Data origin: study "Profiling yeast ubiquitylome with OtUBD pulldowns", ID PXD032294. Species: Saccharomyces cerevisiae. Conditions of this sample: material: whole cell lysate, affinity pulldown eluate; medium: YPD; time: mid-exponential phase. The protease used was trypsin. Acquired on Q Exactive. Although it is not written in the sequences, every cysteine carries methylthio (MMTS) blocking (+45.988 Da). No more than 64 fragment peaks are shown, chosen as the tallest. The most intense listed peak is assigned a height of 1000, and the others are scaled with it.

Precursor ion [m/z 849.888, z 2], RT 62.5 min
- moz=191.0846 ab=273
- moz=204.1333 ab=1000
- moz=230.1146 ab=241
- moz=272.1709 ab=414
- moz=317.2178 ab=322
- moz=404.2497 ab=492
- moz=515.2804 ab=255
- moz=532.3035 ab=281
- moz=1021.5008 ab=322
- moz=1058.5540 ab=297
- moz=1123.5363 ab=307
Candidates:
#1 SMQTETM[+15.9949]ENVQSIGK	0.85
#2 SM[+15.9949]QTETMENVQSIGK	0.05
These differ only in where the modification sits.
Modified residues: oxidation on M7; Backbone bonds with an ion: 5 of 14; Residues whose order the peaks leave open: S1-T6, M7-V10, G14-K15
Marked peaks, assuming the first: a2 (191.08) | y2 (204.13) | int QT (230.11) | y3 (317.22) | y4 (404.25) | y5-NH3 (515.28) | y5 (532.30) | y9 (1021.50)